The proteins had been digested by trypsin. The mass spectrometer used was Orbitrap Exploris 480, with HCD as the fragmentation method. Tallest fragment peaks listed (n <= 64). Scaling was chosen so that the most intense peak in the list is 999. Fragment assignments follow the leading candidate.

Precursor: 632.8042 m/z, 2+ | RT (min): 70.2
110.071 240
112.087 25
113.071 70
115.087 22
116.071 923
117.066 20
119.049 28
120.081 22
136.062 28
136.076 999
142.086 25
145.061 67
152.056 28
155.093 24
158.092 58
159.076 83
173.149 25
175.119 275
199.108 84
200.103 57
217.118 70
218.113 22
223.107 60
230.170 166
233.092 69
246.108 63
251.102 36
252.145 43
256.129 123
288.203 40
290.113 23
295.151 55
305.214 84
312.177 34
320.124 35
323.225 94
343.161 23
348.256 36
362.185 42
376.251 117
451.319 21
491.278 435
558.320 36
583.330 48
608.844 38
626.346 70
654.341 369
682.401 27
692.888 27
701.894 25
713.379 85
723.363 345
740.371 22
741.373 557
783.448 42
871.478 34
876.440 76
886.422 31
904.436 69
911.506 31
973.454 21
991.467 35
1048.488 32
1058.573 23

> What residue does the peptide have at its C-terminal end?
Proline, i.e. P.

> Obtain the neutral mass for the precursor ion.
Evaluating 2 × (m/z − 1.00728) gives 1263.594 Da.

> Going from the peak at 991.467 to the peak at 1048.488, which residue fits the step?
Gap of 57.021 observed, consistent with residue mass 57.021 for glycine (G).

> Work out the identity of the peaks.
{"y1": 116.07, "y2": 217.12, "b1": 376.25, "b2": 491.28, "b3": 654.34, "b4": 741.37, "b5": 904.44, "b6": 991.47, "b7": 1048.49, "y2-H2O": 199.11, "y3-H2O": 256.13, "y4-H2O": 343.16, "b4-H2O": 723.36, "b5-H2O": 886.42, "b6-H2O": 973.45, "a1": 348.26, "a3": 626.35, "a4": 713.38, "a5": 876.44, "SG-CO internal": 117.07, "SG internal": 145.06, "GT internal": 159.08, "YS-CO internal": 223.11, "YS-H2O internal": 233.09, "SGT internal": 246.11, "YS internal": 251.10, "immonium Y": 136.08, "cleaved tag": 305.21}

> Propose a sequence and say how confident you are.
[+304.2071]-ADYSYSGTP - 99%

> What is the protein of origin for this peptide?
Protein unc-119 homolog A (UNC119, Q13432), residues 232 to 240.